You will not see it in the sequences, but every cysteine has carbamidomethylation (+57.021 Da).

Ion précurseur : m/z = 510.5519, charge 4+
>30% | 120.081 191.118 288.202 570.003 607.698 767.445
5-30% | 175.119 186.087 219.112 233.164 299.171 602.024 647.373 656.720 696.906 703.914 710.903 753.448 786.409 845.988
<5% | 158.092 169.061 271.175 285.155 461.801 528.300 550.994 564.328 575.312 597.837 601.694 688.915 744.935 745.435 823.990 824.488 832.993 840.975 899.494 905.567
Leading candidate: AFLGQVLVRRLPNGTELR
Chance of being right: 99%
Theoretical neutral mass: 2038.1800 Da
Error: -0.7 ppm
Explained intensity: 84%
Cleavages seen: 10 of 17
Neutral mass: 2038.178 Da
Stretches of unproven order: Q5-R9, P12-N13, G14-E16
Ions assigned: Imm-F (120.081) | y1-NH3 (158.092) | y1 (175.119) | int(GQ) (186.087) | a2 (191.118) | b2 (219.112) | y2-NH3 (271.175) | int(GQV) (285.155) | y2 (288.202) | int(LGQ) (299.171) | y9++ (528.300) | y14+++ (550.994) | y15+++ (570.003) | y5 (575.312) | y10-NH3++ (597.837) | y16+++ (607.698) | y11-NH3++ (647.373) | y17+++ (656.720) | y12-NH3++ (703.914) | y13-NH3++ (753.448) | y7 (786.409) | y15-NH3++ (845.988) | y8 (899.494)

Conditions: Sample species: Homo sapiens. The protease here was trypsin. The method of fragmentation was HCD.